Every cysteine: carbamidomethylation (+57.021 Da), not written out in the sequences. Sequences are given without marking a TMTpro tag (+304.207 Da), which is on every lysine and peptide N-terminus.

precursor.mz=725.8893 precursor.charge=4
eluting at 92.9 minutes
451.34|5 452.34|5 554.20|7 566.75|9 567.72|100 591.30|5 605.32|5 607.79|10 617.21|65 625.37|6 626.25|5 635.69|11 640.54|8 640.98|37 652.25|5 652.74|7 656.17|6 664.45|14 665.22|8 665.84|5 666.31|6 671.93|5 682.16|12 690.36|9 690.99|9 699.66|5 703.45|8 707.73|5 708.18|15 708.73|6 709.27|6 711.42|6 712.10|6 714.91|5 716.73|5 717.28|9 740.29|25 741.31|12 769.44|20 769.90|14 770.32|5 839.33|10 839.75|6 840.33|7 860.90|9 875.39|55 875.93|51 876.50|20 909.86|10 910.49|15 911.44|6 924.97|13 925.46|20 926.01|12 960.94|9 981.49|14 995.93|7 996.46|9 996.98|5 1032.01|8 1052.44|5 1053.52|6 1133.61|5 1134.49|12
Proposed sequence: SLLNTPLHELDPDVAAAVDAELHR [high]
Mods: only the fixed ones
Formula: C121[13C]7H207N33[15N]2O41
Calculated monoisotopic mass: 2899.5364 Da
Share of listed intensity explained: 30%
Species: Streptomyces formicae
Labelled peaks: y4 = 554.20; y5 = 625.37; y19+++ = 690.36; y6 = 740.29; y6 13C = 741.31; b11++ = 769.44; y7 = 839.33; y16++ = 860.90; b13++ = 875.39; y8 = 910.49; y8 13C = 911.44; b14++ = 925.46; b15++ = 960.94; y9 = 981.49; b16++ = 996.46; b17++ = 1032.01; y10 = 1052.44; y11-NH3 = 1134.49

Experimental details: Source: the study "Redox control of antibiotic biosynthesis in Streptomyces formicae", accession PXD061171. The sample comes from Streptomyces formicae. Sample details: material: whole-cell biomass; medium: SFM agar; time: 5 days growth. The protein sample was treated with trypsin for digestion. Tandem mass spectra were obtained on Orbitrap Eclipse by means of CID fragmentation. Fragment masses are of low resolution, good to about 0.5 m/z.